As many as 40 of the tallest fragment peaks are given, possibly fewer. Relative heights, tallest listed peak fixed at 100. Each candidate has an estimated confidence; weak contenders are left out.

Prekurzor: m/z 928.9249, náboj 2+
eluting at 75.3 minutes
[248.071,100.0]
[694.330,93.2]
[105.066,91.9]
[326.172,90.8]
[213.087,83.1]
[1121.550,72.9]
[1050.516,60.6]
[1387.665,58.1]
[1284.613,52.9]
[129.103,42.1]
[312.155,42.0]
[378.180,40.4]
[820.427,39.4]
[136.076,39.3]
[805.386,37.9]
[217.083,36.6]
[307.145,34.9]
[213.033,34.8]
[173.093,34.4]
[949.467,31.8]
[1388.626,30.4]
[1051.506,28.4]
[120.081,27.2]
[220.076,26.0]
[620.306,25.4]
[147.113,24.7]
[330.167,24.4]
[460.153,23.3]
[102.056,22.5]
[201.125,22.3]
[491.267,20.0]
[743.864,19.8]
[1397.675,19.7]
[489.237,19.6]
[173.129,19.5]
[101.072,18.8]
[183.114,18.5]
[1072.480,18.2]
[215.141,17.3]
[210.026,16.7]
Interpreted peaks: 102.056 (imm. E), 129.103 (y1-H2O), 136.076 (imm. Y), 147.113 (y1), 173.093 (internal-AT), 173.129 (internal-SI-CO), 183.114 (internal-SI-H2O), 201.125 (internal-SI), 213.087 (internal-PD), 217.083 (internal-ES), 220.076 (a2), 248.071 (b2), 307.145 (y2), 312.155 (internal-ESI-H2O), 326.172 (internal-PDL), 330.167 (internal-ESI), 378.180 (y3), 460.153 (b4), 489.237 (internal-PDLY), 491.267 (y4), 620.306 (y5), 805.386 (y14^2), 820.427 (y7), 949.467 (y8), 1050.516 (y9), 1121.550 (y10), 1284.613 (y11)
Match: SC(+57.02)PDLYATESIELAC(+57.02)K
Certainty: confident, 99%
Modifications: carbamidomethylation on C2 and carbamidomethylation on C15 | Matched intensity: 70% | Backbone bonds with an ion: 12 of 15 | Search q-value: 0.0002 | Order not fixed by the main ion series: S1-C2, P3-D4, S10-I11

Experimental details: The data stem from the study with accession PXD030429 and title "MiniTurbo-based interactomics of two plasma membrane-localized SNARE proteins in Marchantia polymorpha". Taxonomy: Marchantia polymorpha. Enzyme: trypsin. The measurements used Q Exactive as the mass spectrometer and HCD for fragmentation.